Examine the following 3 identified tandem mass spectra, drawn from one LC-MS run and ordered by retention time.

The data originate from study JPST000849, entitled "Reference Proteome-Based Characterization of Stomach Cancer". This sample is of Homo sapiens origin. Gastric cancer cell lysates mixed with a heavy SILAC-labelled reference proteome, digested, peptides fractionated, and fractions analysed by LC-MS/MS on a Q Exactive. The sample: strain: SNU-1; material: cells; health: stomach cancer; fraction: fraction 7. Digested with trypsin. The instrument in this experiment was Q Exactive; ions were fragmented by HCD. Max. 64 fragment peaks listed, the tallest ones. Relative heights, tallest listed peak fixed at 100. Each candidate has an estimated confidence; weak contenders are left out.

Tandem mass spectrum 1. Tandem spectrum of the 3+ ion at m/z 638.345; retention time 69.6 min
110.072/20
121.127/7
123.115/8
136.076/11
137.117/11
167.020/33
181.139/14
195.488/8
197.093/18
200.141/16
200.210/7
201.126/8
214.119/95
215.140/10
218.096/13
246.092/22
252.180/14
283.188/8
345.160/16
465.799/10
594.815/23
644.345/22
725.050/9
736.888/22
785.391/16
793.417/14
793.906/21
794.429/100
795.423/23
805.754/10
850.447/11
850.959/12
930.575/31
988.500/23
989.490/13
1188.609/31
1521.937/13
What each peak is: 181.139 is y1 | 252.180 is y2 | 794.429 is y8 | 988.500 is y10 | 1188.609 is y12 | 594.815 is y12²⁺ | 644.345 is y13²⁺ | 736.888 is y16²⁺ | 793.906 is y17²⁺ | 850.447 is y18²⁺ | 214.119 is b2 | 785.391 is y17-NH3²⁺ | 197.093 is b2-NH3 | 110.072 is immonium H
Candidate: VNINGGAVSLGHPIGMSGAR[Label:13C(6)]
Match probability: 0.90
Elemental formula: C74[13C]6H135N27O25S
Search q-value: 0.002

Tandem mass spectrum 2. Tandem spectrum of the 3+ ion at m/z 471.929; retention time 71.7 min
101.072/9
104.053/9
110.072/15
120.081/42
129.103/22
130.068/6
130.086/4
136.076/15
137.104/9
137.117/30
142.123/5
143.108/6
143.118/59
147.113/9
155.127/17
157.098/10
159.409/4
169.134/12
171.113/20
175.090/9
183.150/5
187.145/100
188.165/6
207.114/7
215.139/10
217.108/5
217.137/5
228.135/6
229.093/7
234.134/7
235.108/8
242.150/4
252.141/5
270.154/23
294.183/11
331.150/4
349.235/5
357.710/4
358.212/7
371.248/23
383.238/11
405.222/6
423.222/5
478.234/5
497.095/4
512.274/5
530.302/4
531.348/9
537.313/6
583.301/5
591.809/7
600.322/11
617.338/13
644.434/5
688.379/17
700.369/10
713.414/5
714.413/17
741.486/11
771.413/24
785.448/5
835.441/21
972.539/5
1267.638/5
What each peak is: 155.127 is y1 | 270.154 is y2 | 383.238 is y3 | 530.302 is y4 | 617.338 is y5 | 688.379 is y6 | 835.441 is y7 | 600.322 is y10²⁺ | 215.139 is b2 | 137.117 is y1-H2O | 252.141 is y2-H2O | 591.809 is y10-NH3²⁺ | 187.145 is a2 | 512.274 is int. NNK[Label:13C(6)15N(2)]F | 120.081 is immonium F
Candidate: TLNNK[Label:13C(6)15N(2)]FASFIDK[Label:13C(6)15N(2)]
Match probability: 0.99
Elemental formula: C52[13C]12H100N12[15N]4O19
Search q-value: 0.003

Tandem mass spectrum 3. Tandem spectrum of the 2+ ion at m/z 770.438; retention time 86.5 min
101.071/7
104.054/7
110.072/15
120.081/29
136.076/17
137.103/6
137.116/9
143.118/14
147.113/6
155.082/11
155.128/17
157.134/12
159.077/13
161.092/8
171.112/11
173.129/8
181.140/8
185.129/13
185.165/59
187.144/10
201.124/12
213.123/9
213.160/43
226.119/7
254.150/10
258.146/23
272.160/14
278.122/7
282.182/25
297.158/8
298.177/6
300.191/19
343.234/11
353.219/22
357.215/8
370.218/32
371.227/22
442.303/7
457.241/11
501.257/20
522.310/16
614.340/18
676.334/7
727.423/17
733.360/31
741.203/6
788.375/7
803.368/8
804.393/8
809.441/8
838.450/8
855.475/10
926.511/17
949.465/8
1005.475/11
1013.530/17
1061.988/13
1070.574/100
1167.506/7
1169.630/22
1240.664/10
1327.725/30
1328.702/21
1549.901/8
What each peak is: 155.128 is y1 | 370.218 is y3 | 501.257 is y4 | 727.423 is y6 | 855.475 is y7 | 926.511 is y8 | 1070.574 is y10 | 1169.630 is y11 | 1240.664 is y12 | 1327.725 is y13 | 213.160 is b2 | 300.191 is b3 | 371.227 is b4 | 614.340 is b7 | 137.116 is y1-H2O | 838.450 is y7-NH3 | 282.182 is b3-H2O | 353.219 is b4-H2O | 185.165 is a2 | 343.234 is a4 | 143.118 is int. AV-CO | 159.077 is int. SA | 171.112 is int. AV | 173.129 is int. LS-CO | 201.124 is int. LS | 254.150 is int. LSA-H2O | 258.146 is int. SAV | 272.160 is int. LSA | 101.071 is immonium Q | 104.054 is immonium M
Candidate: VLSAVGSAQLLMSQK[Label:13C(6)15N(2)]
Match probability: 0.99
Elemental formula: C60[13C]6H118N16[15N]2O21S
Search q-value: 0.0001